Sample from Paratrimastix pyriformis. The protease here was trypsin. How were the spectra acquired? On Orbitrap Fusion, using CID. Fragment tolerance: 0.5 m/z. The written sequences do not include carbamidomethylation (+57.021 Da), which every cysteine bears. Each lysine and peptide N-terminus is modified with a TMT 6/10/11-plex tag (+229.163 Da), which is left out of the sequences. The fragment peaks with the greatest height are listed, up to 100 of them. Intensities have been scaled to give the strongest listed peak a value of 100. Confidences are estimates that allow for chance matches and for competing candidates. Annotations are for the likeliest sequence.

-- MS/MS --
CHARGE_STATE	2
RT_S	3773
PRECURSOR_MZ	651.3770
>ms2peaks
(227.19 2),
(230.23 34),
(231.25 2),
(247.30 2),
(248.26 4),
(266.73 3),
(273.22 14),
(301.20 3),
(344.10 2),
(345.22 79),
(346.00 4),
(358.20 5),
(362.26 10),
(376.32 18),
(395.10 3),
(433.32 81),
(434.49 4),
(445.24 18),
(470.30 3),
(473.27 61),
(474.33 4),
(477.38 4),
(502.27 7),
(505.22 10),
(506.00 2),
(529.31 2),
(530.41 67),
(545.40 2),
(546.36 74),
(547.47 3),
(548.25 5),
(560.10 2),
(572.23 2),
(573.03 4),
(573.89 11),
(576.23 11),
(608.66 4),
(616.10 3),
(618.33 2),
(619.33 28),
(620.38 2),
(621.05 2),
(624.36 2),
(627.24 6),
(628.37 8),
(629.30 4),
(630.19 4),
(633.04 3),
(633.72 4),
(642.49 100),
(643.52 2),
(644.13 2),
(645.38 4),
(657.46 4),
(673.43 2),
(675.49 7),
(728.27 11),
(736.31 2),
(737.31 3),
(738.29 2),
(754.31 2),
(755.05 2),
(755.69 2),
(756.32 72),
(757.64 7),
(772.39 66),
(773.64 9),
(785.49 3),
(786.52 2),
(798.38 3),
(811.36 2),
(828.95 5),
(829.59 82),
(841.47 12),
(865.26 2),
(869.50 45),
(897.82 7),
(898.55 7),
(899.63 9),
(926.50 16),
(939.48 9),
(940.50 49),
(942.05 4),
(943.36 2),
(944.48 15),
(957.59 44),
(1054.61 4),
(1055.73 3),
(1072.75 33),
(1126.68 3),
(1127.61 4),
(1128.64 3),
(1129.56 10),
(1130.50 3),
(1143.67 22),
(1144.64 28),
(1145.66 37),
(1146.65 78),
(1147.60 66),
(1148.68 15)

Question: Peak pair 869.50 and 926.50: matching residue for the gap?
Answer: Difference 57.00, in line with glycine (G) (residue mass 57.02).

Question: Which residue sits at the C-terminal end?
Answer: K (lysine).

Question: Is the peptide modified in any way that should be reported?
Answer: None.

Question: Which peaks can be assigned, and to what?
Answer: 376.32 -> y1, 433.32 -> y2, 546.36 -> y3, 675.49 -> y4, 772.39 -> y5, 829.59 -> y6, 957.59 -> y7, 345.22 -> b1, 473.27 -> b2, 530.41 -> b3, 756.32 -> b5, 869.50 -> b6, 926.50 -> b7, 657.46 -> y4-H2O, 939.48 -> y7-H2O, 445.24 -> a2, 502.27 -> a3, 841.47 -> a6, 898.55 -> a7, 642.49 -> precursor-H2O++, 434.49 -> y2 iso1, 474.33 -> b2 iso1, 547.47 -> y3 iso1

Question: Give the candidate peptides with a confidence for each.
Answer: DQGPEIGK (very high, 99%)

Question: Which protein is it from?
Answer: O-acetyl-ADP-ribose deacetylase 1 (PAPYR_3896, A0ABQ8UKV7), residues 49 to 56.